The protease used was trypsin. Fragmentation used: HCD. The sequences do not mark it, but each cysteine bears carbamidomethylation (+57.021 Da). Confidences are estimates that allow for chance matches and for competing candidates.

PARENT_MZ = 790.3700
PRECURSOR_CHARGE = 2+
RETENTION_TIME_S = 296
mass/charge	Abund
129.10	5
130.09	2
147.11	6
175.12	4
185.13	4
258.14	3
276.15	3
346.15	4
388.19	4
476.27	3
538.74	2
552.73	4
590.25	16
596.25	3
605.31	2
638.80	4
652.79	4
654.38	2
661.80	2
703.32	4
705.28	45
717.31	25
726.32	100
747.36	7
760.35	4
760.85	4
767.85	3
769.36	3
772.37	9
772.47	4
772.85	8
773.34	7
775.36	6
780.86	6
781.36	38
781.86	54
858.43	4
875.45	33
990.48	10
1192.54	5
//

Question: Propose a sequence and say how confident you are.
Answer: {"SSGRSDDNRESLEK": "99%"}

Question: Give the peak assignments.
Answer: 129.10: y1-H2O | 130.09: y1-NH3 | 147.11: y1 | 258.14: y2-H2O | 276.15: y2 | 388.19: b4 | 476.27: y4 | 552.73: b10^2 | 590.25: b6 | 596.25: b11^2 | 605.31: y5 | 652.79: b12^2 | 705.28: b7 | 717.31: b13^2 | 781.36: precursor-H2O^2 | 781.86: precursor-NH3^2 | 858.43: y7-NH3 | 875.45: y7 | 990.48: y8 | 1192.54: y10

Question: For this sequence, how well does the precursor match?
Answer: Calc. m/z 790.3690, error +1.3 ppm.

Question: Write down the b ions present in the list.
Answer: b4, b6, b7, b10, b11, b12 and b13.